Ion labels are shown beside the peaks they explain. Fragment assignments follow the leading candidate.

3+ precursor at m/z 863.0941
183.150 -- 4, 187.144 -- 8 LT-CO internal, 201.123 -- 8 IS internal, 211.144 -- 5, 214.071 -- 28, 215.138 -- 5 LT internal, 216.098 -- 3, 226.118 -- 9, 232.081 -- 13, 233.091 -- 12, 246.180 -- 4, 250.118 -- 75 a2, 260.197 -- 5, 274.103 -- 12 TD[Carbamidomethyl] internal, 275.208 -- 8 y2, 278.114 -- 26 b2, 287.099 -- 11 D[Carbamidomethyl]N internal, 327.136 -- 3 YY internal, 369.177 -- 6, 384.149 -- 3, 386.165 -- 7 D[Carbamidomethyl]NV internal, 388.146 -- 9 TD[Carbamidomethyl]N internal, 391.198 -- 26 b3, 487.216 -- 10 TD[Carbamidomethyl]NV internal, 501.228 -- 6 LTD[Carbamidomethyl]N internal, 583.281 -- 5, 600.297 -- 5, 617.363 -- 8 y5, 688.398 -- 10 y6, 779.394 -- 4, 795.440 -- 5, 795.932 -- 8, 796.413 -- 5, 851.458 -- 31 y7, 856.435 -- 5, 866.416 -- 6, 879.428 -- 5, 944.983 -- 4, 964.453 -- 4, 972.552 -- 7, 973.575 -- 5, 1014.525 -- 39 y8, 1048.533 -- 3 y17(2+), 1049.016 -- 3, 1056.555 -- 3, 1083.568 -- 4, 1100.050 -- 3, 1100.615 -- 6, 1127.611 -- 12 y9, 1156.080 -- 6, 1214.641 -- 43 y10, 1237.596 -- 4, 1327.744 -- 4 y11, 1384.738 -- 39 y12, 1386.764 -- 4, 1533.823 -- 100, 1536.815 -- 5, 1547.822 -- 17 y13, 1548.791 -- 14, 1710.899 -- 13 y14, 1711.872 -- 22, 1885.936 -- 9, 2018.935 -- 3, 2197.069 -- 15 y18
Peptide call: NYLTD[Carbamidomethyl]NVYYGISLYYANLDKK
Est. probability: 0.70
Lower-ranked matches: none

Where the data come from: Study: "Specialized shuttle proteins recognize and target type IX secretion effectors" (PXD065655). Material from Flavobacterium johnsoniae was analysed. Conditions of this sample: strain: CJ1827 (streptomycin-resistant derivative of ATCC 17061); material: cell lysate; medium: Casitone Yeast Extract (CYE); extract: anti-GFP co-immunoprecipitation after DSSO cross-linking. The protease used was trypsin. Mass spectrometer used: Q Exactive Plus. Processing: isotope clusters collapsed and converted to charge 1; other peaks left as measured.